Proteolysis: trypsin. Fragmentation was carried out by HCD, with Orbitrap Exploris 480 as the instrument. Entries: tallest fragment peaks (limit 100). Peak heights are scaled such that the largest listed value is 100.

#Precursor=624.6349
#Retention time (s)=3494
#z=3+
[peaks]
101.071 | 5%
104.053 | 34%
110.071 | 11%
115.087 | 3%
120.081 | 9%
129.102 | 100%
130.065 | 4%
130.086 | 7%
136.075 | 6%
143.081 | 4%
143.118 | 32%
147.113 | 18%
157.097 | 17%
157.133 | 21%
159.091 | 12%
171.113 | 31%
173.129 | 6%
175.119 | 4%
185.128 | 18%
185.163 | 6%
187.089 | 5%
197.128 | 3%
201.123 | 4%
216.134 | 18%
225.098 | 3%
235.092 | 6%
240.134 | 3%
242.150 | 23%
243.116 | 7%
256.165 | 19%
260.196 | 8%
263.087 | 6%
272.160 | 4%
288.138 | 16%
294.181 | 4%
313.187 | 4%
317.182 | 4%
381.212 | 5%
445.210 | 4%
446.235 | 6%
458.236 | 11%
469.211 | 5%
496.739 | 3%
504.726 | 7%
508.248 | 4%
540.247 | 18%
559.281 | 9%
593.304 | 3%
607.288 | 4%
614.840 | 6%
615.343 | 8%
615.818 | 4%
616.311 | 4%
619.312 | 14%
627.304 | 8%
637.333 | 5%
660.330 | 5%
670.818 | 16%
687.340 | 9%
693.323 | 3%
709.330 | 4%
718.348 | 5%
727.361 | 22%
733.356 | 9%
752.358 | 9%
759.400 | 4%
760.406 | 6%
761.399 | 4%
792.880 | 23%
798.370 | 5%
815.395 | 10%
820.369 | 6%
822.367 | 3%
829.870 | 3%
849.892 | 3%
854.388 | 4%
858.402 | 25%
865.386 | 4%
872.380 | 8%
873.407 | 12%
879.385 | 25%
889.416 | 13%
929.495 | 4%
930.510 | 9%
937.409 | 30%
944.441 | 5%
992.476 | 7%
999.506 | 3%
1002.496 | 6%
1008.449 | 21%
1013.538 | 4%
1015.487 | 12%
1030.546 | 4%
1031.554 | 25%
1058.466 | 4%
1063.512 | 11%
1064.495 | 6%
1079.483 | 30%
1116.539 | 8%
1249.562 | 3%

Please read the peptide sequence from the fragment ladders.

Neutral mass 1870.883 Da (precursor m/z 624.6349, 3+).

The y series is read from the C-terminus and starts from water plus a proton (19.018):
y1 147.113: +128.095 = K
y2 294.181: +147.068 = F
y3 381.212: +87.031 = S
y5 637.333: +256.121 = a mass that would fit Q + Q
y6 752.358: +115.025 = D
y7 889.416: +137.058 = H
y8 1002.496: +113.080 = L/I
y9 1116.539: +114.043 = N
Spacing between the final y ion and MH+: 755.35 = an unresolved gap

From the N-terminus, the b series, with one proton (1.007) as its origin:
b(n) 157.097: +156.090 = a mass that would fit R, or G + V
b(n) 288.138: +131.041 = M

From b 288.138, y 1116.539 and the neutral mass: 468.22 = an unresolved gap

Combined: <156.090>M<468.22>NLHD<256.121>SFK. These steps give only the mass of each gap. Each L may be isoleucine.

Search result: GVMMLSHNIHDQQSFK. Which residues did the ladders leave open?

156.090 = GV (calculated 156.090)
468.22 = MLSH (calculated 468.215)
256.121 = QQ (calculated 256.117)
The peptide's calculated mass is 1870.882 Da.

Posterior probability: 99%
Interpreted peaks: {"101.071": "immonium Q", "104.053": "immonium M", "110.071": "immonium H", "120.081": "immonium F", "129.102": "a2", "130.086": "y1-NH3", "147.113": "y1", "157.097": "b2", "288.138": "b3", "294.181": "y2", "381.212": "y3", "445.210": "y7 2+", "619.312": "y5-H2O", "627.304": "y10 2+", "637.333": "y5", "670.818": "y11 2+", "718.348": "y12-H2O 2+", "727.361": "y12 2+", "752.358": "y6", "792.880": "y13 2+", "849.892": "y14-NH3 2+", "854.388": "b15-H2O 2+", "858.402": "y14 2+", "872.380": "y7-NH3", "889.416": "y7", "1002.496": "y8", "1116.539": "y9"}
Probably mixed in: AVAAGM[+15.9949]NPM[+15.9949]DLK, 2+, precursor 625.30. Ions: b2 171.113, b3 242.150, y2 260.196, b4 313.187, y6 733.356, y8 937.409, y9 1008.449, y10 1079.483